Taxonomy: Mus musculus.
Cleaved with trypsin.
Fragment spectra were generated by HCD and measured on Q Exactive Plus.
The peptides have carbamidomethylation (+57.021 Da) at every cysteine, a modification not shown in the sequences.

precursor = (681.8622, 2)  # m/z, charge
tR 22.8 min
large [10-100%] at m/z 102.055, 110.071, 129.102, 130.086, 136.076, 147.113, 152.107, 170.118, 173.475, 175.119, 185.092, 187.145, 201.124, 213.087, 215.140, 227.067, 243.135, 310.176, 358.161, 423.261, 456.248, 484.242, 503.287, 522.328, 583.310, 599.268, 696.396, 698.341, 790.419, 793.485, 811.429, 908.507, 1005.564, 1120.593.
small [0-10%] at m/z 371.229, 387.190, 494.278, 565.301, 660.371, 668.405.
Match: LEDPDGK(hib)VLYK
Conf.: fairly high, 90%
Mods: hydroxyisobutyrylation on K7 | Molecular formula: C62H99N13O21 | Monoisotopic mass: 1361.7078 Da | Precursor mass error: +1.5 ppm | Explained intensity: 74% | Bond coverage: 8 of 10 | Protein: Transmembrane emp24 domain-containing protein 7 (Tmed7, D3YZZ5) | Species: Mus musculus
Peak identities: 102.055 [immonium E], 129.102 [y1-H2O], 130.086 [y1-NH3], 136.076 [immonium Y], 147.113 [y1], 185.092 [int DP-CO], 213.087 [int DP], 215.140 [a2], 243.135 [b2], 310.176 [y2], 358.161 [b3], 371.229 [int GK(hib)V], 387.190 [int DGK(hib)], 423.261 [y3], 484.242 [int PDGK(hib)], 494.278 [y8-H2O^2], 503.287 [y8^2], 522.328 [y4], 583.310 [int PDGK(hib)V], 696.396 [int PDGK(hib)VL], 793.485 [y6], 908.507 [y7], 1005.564 [y8], 1120.593 [y9]